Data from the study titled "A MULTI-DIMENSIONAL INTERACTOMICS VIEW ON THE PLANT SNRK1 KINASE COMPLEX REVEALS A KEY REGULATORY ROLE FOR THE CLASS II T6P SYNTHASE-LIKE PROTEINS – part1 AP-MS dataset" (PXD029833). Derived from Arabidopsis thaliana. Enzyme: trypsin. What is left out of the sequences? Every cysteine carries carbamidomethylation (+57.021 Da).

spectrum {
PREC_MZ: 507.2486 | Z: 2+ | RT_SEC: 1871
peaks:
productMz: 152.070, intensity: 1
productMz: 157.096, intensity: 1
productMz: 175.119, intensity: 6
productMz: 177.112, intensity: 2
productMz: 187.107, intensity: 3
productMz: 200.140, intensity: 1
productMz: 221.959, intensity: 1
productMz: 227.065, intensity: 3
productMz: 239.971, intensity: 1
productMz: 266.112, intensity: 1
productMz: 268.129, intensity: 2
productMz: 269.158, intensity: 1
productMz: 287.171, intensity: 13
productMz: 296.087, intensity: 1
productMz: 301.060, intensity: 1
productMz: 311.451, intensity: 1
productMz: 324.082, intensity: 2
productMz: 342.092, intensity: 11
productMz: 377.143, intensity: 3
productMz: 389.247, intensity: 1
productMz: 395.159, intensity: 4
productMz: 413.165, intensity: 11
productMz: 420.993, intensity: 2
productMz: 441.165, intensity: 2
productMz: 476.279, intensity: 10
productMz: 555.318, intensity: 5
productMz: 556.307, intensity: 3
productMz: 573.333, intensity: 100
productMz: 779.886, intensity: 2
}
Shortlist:
  (pyro)-QDDVPSTLR (confidence 99%)
Calculated monoisotopic mass: 1012.4825 Da | Mass error: +0.1 ppm | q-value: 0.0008 | Measured neutral mass: 1012.483 Da
Peaks accounted for: [(175.119, "y1"), (227.065, "b2"), (287.171, "y5(2+)"), (324.082, "b3-18"), (342.092, "b3"), (389.247, "y3"), (413.165, "a4"), (441.165, "b4"), (476.279, "y4"), (555.318, "y5-18"), (556.307, "y5-17"), (573.333, "y5")]